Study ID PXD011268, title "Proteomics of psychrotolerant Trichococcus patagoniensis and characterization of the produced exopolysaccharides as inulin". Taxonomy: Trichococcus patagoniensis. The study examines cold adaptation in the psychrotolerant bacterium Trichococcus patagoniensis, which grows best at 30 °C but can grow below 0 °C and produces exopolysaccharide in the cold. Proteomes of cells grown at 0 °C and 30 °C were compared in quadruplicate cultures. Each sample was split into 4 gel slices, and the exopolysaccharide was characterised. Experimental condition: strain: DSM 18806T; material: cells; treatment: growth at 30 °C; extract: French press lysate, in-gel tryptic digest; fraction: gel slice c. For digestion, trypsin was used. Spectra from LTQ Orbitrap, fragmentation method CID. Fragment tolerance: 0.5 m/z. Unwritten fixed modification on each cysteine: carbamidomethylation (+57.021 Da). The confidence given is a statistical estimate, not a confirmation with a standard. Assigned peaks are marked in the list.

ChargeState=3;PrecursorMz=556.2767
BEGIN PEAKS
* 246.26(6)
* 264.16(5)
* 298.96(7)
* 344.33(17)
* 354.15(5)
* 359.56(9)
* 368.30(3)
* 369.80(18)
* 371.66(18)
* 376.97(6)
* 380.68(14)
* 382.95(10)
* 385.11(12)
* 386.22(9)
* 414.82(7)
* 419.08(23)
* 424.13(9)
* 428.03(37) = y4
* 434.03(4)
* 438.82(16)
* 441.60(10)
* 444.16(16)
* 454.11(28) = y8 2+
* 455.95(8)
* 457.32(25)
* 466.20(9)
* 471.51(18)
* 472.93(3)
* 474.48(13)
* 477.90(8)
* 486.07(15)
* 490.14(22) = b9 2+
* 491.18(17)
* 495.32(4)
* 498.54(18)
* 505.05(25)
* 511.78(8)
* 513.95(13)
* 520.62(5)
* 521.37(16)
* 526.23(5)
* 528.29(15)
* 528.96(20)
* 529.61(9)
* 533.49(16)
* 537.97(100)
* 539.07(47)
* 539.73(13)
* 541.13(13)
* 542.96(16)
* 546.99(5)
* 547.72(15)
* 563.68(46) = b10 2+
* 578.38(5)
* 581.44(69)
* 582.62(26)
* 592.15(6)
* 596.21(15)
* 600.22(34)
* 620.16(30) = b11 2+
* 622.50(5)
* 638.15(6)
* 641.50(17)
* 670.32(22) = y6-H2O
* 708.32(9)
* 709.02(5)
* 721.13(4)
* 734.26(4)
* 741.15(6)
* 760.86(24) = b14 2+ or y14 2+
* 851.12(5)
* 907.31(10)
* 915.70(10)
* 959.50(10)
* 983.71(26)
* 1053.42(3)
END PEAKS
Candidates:
- M(ox)QNGGWAFAM(ox)IPAIK, probability 0.90
Molecular formula: C75H115N19O20S2 | Calculated monoisotopic mass: 1665.8007 Da | Error: +4.5 ppm | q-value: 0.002 | Protein: PTS system IID component (Man family) (C8U37_10883, A0A2T5IL09) | Residues: 36-50 | Order taken from the database: M1-A7, F8-A9, P12-K15